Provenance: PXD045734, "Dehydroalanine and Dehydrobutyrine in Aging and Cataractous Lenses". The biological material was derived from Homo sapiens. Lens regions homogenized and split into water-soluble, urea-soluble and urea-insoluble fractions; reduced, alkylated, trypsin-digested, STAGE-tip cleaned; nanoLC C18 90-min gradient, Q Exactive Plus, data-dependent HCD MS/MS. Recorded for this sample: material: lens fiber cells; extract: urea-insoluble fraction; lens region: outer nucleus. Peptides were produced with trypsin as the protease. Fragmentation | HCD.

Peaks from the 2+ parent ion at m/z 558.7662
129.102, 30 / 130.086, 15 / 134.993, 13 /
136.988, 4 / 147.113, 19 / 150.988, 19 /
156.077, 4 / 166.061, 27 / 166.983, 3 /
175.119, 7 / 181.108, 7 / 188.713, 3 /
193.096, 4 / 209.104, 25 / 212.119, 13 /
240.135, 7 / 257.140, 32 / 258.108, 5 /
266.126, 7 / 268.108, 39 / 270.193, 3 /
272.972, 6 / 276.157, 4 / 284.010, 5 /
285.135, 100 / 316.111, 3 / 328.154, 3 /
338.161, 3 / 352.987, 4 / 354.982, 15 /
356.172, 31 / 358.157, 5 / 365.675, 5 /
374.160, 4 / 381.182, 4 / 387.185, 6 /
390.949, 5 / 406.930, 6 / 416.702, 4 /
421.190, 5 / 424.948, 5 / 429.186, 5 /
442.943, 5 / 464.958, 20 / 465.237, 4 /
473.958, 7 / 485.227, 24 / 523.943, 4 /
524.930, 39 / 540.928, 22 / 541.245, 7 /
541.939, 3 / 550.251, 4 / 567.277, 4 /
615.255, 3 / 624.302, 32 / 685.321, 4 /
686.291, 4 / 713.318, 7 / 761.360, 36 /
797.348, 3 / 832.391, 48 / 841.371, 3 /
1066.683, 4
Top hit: FHAHGYQEK (99%)
Modifications: none; Monoisotopic mass: 1115.5148 Da; Bonds covered: 8 of 8; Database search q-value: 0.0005; Measured neutral mass: 1115.518 Da; Residues the ladder does not order: none
Matched peaks: y1-18 (129.10), y1-17 (130.09), y1 (147.11), internal HA-28 (181.11), internal HA (209.10), a2 (257.14), internal QE (258.11), internal AHG (266.13), y2 (276.16), b2 (285.14), b3-18 (338.16), b3 (356.17), y6(2+) (381.18), y3-17 (387.19), y7(2+) (416.70), b7(2+) (421.19), internal AHGY (429.19), y8(2+) (485.23), b5 (550.25), y4 (567.28), y5 (624.30), a6 (685.32), b6 (713.32), y6 (761.36), y7 (832.39), b7 (841.37)